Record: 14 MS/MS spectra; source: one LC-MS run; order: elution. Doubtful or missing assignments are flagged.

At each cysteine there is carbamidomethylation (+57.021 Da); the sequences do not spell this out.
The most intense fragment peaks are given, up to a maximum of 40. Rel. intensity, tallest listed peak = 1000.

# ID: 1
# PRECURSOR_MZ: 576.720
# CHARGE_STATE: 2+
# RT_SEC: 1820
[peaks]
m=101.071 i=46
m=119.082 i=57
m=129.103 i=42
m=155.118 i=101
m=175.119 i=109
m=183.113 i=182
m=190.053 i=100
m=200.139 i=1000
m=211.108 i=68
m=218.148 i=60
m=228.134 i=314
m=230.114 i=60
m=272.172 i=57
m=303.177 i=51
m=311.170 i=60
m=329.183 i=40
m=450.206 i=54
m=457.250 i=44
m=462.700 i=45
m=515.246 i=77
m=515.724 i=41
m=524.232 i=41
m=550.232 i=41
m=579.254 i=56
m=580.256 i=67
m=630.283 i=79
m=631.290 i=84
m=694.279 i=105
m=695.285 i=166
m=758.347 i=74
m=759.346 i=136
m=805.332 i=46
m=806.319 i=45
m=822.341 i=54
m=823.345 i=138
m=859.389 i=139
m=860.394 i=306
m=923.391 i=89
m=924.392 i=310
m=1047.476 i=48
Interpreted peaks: y1 175.119, y2 272.172, y4 457.250, b1 190.053, immonium Q 101.071
Likeliest peptide: [+42.0106]-M[+15.9949]M[+15.9949]EDDGQPR
ID confidence: 90%
Formula: C43H69N13O20S2 | Intensity explained: 8% | Protein match: Nucleolysin TIAR (TIAL1, Q01085)
Likely co-fragmented peptide: NLTQDEM[+15.9949]QR/2 at m/z 575.76, with b2 228.134, y2 303.177, b3 329.183, y4 579.254, y5 694.279, y6 822.341, y7 923.391

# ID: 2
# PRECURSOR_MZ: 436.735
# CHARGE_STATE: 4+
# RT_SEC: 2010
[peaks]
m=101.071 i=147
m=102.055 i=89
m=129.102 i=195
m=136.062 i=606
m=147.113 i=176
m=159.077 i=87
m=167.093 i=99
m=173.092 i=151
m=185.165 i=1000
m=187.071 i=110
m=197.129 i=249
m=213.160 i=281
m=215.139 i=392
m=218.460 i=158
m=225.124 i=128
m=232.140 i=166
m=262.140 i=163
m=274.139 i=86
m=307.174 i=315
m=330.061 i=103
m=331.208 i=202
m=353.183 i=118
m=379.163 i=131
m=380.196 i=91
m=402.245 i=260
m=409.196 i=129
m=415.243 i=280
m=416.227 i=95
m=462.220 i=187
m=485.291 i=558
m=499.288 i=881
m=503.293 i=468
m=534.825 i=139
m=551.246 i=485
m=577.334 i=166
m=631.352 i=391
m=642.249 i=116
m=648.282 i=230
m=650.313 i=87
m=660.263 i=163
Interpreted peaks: y1 147.113, y2 262.140, y4 462.220, y6 648.282, b8++ 415.243, b10++ 499.288, b12++ 577.334, y1-H2O 129.102, immonium E 102.055
Likeliest peptide: GPPRPRPAPAVGEAEDK
ID confidence: 90%
Formula: C75H122N24O24 | Intensity explained: 24% | Protein match: Y-box-binding protein 3 (YBX3, P16989)

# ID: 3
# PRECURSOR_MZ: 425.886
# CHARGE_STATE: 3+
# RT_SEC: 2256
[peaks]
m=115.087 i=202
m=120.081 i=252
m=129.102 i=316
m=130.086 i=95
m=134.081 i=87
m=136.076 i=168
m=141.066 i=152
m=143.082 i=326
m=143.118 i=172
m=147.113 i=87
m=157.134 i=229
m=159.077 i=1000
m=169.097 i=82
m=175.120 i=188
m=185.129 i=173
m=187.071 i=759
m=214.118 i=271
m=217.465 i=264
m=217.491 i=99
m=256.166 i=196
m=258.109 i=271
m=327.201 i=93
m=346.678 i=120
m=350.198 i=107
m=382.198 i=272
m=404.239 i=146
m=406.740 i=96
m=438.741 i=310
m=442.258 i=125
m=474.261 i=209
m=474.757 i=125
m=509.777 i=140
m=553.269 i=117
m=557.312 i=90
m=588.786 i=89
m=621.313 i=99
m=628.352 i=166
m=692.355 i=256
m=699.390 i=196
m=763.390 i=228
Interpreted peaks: y1 147.113, y5 621.313, y6 692.355, y6++ 346.678, y7 763.390, y7++ 382.198, y8++ 438.741, y9++ 474.261, y10++ 509.777, b2 187.071, b3 258.109, y1-H2O 129.102, y1-NH3 130.086, y5-CH4SO 557.312, y6-CH4SO 628.352, y7-CH4SO 699.390, y7-CH4SO++ 350.198, y8-CH4SO++ 406.740, y9-CH4SO++ 442.258, a2 159.077, AA-CO internal 115.087, AA internal 143.082, AL-CO internal 157.134, AL internal 185.129, AAA internal 214.118, AAL internal 256.166, AAAL internal 327.201
Likeliest peptide: DAAAALAAM[+15.9949]NGRK
ID confidence: 99%
Formula: C51H90N18O18S | Intensity explained: 77% | Protein match: Nucleolysin TIAR (TIAL1, Q01085)

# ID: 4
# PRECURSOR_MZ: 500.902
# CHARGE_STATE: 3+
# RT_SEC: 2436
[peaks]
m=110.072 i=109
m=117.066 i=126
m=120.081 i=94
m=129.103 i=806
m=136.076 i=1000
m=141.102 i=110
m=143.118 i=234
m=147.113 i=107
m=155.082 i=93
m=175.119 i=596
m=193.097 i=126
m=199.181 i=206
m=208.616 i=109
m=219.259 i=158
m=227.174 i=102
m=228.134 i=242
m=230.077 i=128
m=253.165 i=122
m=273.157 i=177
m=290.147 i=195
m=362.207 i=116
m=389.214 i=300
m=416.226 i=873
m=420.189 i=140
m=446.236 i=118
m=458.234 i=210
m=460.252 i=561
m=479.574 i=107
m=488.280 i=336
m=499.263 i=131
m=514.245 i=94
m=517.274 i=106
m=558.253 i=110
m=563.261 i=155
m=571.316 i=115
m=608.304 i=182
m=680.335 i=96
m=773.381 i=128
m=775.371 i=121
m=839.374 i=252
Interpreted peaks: y1 175.119, y4 416.226, y4++ 208.616, y5 563.261, b7 839.374, b7++ 420.189, y5-CH4SO 499.263, b2-NH3 253.165, b7-CH4SO 775.371, prec-CH4SO+++ 479.574, immonium Y 136.076
Likeliest peptide: LRYGM[+15.9949]SDVM[+15.9949]PSGR
ID confidence: 90%
Formula: C61H101N19O21S2 | Intensity explained: 40% | Protein match: Pumilio homolog 1 (PUM1, Q14671)

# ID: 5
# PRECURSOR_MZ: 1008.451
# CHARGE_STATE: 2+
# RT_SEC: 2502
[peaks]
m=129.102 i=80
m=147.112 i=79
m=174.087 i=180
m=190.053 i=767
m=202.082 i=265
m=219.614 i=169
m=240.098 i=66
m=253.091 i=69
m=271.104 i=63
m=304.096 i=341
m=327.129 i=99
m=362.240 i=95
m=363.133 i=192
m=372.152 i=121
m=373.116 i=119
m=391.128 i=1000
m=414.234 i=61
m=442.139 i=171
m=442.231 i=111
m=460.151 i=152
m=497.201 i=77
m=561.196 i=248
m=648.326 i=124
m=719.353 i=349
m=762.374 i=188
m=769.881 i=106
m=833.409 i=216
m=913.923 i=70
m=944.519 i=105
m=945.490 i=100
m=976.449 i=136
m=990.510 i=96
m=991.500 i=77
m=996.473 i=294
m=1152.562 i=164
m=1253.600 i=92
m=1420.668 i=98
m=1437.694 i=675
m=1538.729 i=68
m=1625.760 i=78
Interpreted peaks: y1 147.112, y3 362.240, y6 648.326, y7 762.374, y8 833.409, y9 996.473, y11 1152.562, y12 1253.600, y14 1437.694, y14++ 719.353, y15 1538.729, y15++ 769.881, y16 1625.760, y18++ 913.923, b1 190.053, b2 304.096, b3 391.128, y1-H2O 129.102, y14-NH3 1420.668, b2-CH4SO 240.098, b3-CH4SO 327.129, b3-H2O 373.116, b4-H2O 460.151, b5-H2O 561.196, a3 363.133, prec-CH4SO++ 976.449, NS-CO internal 174.087, NS internal 202.082, PSTGV internal 442.231
Likeliest peptide: [+42.0106]-M[+15.9949]NSSTPSTGVYANGNDSKK
ID confidence: 99%
Formula: C81H130N24O34S | Intensity explained: 85%

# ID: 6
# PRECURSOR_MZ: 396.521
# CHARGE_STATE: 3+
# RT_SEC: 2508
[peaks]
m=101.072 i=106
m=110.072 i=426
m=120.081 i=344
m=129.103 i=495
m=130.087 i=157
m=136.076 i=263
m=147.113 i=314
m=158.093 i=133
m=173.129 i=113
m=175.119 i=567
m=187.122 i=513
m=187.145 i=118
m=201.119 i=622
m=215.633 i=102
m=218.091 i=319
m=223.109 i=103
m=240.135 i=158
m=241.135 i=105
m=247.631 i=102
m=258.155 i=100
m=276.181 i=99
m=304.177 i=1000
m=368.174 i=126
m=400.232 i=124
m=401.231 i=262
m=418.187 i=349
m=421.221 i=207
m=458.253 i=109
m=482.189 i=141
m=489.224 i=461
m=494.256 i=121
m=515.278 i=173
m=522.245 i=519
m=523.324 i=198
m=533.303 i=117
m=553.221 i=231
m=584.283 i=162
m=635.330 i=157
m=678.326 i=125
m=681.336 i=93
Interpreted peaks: y1 175.119, y3 482.189, y4 553.221, b4 522.245, b5 635.330, y1-NH3 158.093, y2-CH4SO 258.155, y3-CH4SO 418.187, y4-CH4SO 489.224, b4-CH4SO 458.253, a4 494.256, immonium F 120.081
Likeliest peptide: M[+15.9949]RAFLACM[+15.9949]R
ID confidence: 99%
Formula: C48H82N16O13S3 | Intensity explained: 33% | Protein match: Constitutive coactivator of PPAR-gamma-like protein 1 (FAM120A, Q9NZB2)

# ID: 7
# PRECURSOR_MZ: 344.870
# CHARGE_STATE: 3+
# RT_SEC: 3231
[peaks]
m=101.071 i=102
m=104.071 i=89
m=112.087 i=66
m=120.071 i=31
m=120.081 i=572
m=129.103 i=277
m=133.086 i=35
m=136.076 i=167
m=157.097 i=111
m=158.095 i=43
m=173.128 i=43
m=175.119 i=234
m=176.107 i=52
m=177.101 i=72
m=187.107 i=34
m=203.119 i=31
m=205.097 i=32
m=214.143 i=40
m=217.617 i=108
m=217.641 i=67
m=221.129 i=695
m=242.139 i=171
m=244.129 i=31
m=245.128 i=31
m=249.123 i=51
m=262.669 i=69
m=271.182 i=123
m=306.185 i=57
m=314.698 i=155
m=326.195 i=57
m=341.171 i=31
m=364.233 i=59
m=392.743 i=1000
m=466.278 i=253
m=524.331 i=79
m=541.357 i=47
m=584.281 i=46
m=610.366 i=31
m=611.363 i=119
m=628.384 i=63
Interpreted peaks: y1 175.119, y4 541.357, y4++ 271.182, y5 628.384, y5++ 314.698, y6++ 364.233, y7++ 392.743, y8++ 466.278, b2 249.123, y3-NH3++ 214.143, y4-NH3 524.331, y4-NH3++ 262.669, y5-NH3 611.363, y5-NH3++ 306.185, a2 221.129, GV-CO internal 129.103, GV internal 157.097, FG-CO internal 177.101, VS internal 187.107, FG internal 205.097, GVS internal 244.129, immonium R-NH3 112.087, immonium F 120.081
Likeliest peptide: TFGVSPLRR
ID confidence: 99%
Formula: C46H77N15O12 | Intensity explained: 79% | Protein match: Protein KPLCE (KPLCE, Q5T750)

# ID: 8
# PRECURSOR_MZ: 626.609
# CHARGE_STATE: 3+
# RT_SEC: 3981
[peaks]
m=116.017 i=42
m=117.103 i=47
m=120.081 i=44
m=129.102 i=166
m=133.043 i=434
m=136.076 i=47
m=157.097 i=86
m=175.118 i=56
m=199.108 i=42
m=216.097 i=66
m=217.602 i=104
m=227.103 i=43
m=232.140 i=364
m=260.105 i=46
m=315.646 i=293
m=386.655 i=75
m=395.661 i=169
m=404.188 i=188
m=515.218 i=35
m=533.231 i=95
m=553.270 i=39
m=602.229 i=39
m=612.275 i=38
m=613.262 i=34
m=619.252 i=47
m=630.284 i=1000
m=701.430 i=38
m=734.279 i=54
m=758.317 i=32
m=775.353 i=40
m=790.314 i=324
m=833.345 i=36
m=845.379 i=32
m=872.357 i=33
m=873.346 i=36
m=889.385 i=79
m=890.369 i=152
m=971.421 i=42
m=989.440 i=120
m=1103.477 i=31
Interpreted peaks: y1 175.118, y2 232.140, y4 404.188, y5 533.231, y6 630.284, y6++ 315.646, y7 790.314, y7++ 395.661, y8 889.385, y10 1103.477, b2 157.097, b9 890.369, b10 989.440, y5-H2O 515.218, y6-H2O 612.275, y6-NH3 613.262, y7-H2O++ 386.655, b8-NH3 758.317, b9-H2O 872.357, b9-NH3 873.346, b10-H2O 971.421, a2 129.102, PE-CO internal 199.108, PE internal 227.103, VC internal 260.105, immonium C(cam) 133.043
Likeliest peptide: GVSGSCNIDVVCPEGDGR
ID confidence: 99%
Formula: C73H120N24O30S2 | Intensity explained: 86% | Protein match: Protease 1 (P15636)

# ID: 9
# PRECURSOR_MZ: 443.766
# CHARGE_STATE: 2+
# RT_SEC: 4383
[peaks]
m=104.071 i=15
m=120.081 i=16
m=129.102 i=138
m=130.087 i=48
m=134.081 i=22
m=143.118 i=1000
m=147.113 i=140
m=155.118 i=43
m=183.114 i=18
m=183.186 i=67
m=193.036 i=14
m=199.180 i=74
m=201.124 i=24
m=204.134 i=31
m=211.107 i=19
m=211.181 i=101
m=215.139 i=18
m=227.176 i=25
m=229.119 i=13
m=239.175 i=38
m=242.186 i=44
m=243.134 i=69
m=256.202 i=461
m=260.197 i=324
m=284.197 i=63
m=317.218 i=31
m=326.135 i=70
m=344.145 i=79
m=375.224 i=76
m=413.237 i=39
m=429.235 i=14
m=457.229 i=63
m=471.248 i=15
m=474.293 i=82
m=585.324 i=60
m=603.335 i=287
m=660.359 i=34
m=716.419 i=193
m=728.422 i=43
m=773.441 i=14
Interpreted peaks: y1 147.113, y2 260.197, y3 375.224, y4 474.293, y6 660.359, y7 773.441, b2 227.176, b4 413.237, y1-H2O 129.102, y1-NH3 130.087, y2-H2O 242.186, a2 199.180
Likeliest peptide: LIEGVDIK
ID confidence: 70%
Other candidates: LIGEVDIK - 25%
These differ by one swap of neighbours.

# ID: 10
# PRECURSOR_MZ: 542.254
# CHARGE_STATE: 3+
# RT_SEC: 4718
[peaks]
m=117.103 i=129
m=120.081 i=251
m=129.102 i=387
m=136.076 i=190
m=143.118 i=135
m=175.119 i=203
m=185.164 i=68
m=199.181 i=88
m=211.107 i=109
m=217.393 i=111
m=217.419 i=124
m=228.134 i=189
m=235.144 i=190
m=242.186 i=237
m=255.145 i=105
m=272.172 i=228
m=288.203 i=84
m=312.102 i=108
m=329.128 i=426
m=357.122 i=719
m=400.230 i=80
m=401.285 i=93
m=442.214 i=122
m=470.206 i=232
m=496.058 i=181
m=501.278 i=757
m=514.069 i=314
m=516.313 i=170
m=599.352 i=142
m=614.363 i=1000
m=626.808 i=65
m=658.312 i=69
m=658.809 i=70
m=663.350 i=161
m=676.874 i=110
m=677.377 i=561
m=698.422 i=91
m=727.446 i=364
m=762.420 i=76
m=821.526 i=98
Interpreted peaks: y1 175.119, y2 288.203, y3 401.285, y4 516.313, y5 663.350, y6 762.420, b2 228.134, y5-CH4SO 599.352, y6-CH4SO 698.422, b2-NH3 211.107
Likeliest peptide: VQQACEM[+15.9949]VM[+15.9949]DILR
ID confidence: 90%
Formula: C65H113N19O23S3 | Intensity explained: 15% | Protein match: Far upstream element-binding protein 2 (KHSRP, Q92945)

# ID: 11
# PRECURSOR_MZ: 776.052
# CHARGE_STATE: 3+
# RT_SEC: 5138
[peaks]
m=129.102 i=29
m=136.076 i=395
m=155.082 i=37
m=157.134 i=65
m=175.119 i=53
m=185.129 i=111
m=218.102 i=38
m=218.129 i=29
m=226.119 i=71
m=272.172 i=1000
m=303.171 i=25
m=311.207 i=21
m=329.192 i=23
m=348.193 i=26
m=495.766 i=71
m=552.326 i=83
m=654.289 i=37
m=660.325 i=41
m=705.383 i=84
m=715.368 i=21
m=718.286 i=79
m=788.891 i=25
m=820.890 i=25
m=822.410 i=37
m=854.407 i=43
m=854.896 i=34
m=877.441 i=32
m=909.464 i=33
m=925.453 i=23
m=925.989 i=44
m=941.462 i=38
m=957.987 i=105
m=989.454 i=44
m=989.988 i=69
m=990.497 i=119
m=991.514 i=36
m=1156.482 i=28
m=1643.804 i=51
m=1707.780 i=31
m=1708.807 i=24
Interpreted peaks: y1 175.119, y2 272.172, y8 989.454, y14++ 820.890, y17++ 941.462, y18++ 989.988, y18+++ 660.325, b2 185.129, b3 348.193, y8-CH4SO 925.453, y14-CH4SO++ 788.891, y17-CH4SO++ 909.464, y18-CH4SO++ 957.987, a2 157.134, PG internal 155.082, PGA internal 226.119, PGALGR internal 552.326, PPM[+15.9949]NFD internal 718.286, immonium Y 136.076, y18++ isotope 990.497
Likeliest peptide: ALYPGALGRPPPM[+15.9949]PPM[+15.9949]NFDPR
ID confidence: 90%
Formula: C105H160N28O28S2 | Intensity explained: 77% | Protein match: Protein PRRC2A (PRRC2A, P48634)

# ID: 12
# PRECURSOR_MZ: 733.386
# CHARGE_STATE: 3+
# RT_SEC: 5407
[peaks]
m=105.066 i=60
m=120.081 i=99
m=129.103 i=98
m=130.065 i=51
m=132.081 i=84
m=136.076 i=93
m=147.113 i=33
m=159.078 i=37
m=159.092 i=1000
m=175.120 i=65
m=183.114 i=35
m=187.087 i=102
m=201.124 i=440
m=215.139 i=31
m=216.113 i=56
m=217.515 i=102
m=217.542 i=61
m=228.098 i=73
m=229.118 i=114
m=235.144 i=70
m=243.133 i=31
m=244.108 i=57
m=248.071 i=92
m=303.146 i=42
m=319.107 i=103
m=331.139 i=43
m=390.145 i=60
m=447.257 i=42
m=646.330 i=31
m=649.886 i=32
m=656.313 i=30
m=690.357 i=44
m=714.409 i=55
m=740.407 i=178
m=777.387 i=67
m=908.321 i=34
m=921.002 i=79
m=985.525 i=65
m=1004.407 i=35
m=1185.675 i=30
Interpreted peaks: y1 175.120, y6 740.407, y10 1185.675, y11++ 649.886, y12++ 714.409, y16++ 921.002, y17++ 985.525, b2 229.118, a2 201.124, immonium F 120.081
Likeliest peptide: DLEGENIEIVFAKPPDQKR
ID confidence: 90%
Formula: C97H156N26O32 | Intensity explained: 30% | Protein match: Heterogeneous nuclear ribonucleoprotein Q (SYNCRIP, O60506)

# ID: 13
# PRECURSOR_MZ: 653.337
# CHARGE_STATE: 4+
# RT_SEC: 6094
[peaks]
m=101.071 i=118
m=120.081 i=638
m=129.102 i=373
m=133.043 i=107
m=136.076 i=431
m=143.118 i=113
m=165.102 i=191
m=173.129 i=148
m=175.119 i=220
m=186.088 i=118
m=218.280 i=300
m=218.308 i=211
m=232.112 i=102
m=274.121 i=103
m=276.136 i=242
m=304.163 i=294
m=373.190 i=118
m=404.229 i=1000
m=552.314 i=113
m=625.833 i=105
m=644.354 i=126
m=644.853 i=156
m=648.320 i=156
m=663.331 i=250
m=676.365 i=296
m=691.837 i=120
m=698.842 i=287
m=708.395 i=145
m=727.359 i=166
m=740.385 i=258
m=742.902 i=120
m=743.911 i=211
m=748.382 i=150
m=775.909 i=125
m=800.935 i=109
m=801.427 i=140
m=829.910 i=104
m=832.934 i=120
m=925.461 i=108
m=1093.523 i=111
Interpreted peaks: y1 175.119, y9++ 552.314, y10++ 625.833, y11++ 676.365, y12++ 740.385, y13++ 775.909, y14++ 832.934, y16++ 925.461, b2 276.136, b5 648.320, y12-CH4SO++ 708.395, y13-CH4SO++ 743.911, y14-CH4SO++ 800.935, LCV internal 373.190, immonium Q 101.071, immonium F 120.081, immonium C(cam) 133.043, immonium Y 136.076
Likeliest peptide: FQLCVLGQNAQTM[+15.9949]AYNITPLRR
ID confidence: 90%
Formula: C113H184N34O33S2 | Intensity explained: 44% | Protein match: Cold shock domain-containing protein E1 (CSDE1, O75534)

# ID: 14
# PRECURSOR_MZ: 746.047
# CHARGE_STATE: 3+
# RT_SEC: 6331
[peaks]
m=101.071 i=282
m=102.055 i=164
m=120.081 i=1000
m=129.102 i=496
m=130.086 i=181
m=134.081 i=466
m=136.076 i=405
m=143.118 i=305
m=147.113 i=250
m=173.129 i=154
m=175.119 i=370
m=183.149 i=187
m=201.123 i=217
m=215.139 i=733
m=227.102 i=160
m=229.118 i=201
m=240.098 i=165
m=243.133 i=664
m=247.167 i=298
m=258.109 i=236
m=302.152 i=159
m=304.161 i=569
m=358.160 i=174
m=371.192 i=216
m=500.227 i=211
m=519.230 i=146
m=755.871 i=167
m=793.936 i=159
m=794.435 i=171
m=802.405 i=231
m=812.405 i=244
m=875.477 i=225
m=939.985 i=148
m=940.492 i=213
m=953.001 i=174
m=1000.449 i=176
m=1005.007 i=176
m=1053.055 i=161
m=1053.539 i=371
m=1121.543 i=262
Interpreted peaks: y1 147.113, y9 1121.543, y12++ 755.871, y13++ 812.405, b2 243.133, b3 371.192, b4 500.227, y1-H2O 129.102, y1-NH3 130.086, a2 215.139, immonium Q 101.071, immonium E 102.055, immonium F 120.081
Likeliest peptide: LEQEILEFINDNNNQFKK
ID confidence: 90%
Formula: C99H154N26O33 | Intensity explained: 43% | Protein match: R3H domain-containing protein 2 (R3HDM2, Q9Y2K5)

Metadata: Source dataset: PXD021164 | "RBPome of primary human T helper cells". The biological material was derived from Homo sapiens. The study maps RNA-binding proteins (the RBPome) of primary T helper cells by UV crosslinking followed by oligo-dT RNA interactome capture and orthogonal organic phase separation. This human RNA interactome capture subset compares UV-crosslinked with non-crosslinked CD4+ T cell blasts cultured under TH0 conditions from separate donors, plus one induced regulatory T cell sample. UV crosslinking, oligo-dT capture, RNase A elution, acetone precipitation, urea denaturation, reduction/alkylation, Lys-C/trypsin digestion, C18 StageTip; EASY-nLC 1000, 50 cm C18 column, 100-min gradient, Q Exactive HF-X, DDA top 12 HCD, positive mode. Experimental condition: material: CD4+ T helper cells (TH0 culture); treatment: UV crosslinking; extract: oligo-dT RNA interactome capture eluate, RNase treated. The sample was digested using trypsin. Fragmentation was carried out by HCD.